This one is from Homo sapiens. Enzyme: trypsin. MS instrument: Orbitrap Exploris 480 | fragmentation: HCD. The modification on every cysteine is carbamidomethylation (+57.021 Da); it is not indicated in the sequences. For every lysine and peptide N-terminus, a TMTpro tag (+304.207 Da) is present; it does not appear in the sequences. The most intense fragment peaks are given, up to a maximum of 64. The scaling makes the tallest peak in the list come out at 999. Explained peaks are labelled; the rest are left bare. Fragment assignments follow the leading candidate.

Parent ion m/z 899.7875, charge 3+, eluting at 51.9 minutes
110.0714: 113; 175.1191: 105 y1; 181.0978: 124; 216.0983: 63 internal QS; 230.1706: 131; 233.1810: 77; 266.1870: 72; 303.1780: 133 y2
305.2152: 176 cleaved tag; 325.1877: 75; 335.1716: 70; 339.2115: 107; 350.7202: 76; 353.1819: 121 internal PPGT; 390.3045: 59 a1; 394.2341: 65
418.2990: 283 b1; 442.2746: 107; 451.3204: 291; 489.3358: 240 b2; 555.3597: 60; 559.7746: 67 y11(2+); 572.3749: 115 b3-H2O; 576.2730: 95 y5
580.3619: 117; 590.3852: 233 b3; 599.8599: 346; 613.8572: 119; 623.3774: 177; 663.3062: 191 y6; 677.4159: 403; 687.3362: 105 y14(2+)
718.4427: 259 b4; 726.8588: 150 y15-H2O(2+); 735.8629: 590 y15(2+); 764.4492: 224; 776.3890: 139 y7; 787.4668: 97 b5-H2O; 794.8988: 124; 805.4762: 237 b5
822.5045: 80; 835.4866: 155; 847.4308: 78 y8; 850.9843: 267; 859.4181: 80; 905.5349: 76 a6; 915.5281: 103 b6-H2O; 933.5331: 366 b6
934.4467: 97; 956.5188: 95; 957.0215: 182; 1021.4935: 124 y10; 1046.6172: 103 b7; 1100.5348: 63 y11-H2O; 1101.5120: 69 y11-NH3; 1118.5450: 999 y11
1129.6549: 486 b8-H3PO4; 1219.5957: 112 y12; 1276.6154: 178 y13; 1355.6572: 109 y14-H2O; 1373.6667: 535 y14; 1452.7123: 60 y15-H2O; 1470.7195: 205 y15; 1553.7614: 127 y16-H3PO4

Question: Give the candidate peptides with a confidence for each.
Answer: IATQSQIT(+79.97)PPGTPSSALSSGEQR
Certainty: 0.99

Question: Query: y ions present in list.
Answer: y1, y2, y5, y6, y7, y8, y10, y11, y12, y13, y14 and y15.

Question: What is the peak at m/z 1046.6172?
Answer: The peak at m/z 1046.6172 is assigned to b7, which represents the first 7 residues (IATQSQI), charge 1+.

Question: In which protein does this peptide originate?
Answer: Spindle and centriole-associated protein 1 (SPICE1, Q8N0Z3), residues 228 to 250.